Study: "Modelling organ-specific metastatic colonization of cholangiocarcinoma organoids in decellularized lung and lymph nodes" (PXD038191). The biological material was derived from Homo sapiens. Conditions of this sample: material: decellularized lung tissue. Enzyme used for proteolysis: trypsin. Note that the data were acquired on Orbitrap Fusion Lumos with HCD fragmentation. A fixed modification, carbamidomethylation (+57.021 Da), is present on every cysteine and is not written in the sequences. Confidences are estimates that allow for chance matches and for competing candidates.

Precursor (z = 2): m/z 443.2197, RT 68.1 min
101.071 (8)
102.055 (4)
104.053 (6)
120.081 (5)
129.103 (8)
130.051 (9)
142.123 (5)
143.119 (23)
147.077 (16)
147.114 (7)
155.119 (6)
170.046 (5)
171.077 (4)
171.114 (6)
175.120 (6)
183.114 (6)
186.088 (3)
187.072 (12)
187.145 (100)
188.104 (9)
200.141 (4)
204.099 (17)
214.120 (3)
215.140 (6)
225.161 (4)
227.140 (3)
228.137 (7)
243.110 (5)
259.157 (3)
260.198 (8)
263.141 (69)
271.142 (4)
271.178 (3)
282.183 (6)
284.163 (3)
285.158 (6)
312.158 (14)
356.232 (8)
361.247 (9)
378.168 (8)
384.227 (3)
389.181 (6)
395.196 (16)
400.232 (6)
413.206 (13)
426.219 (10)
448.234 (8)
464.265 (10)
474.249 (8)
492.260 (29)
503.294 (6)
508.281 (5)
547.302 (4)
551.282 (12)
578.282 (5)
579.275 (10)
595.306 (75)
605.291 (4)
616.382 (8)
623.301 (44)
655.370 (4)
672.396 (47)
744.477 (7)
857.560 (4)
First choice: no confident match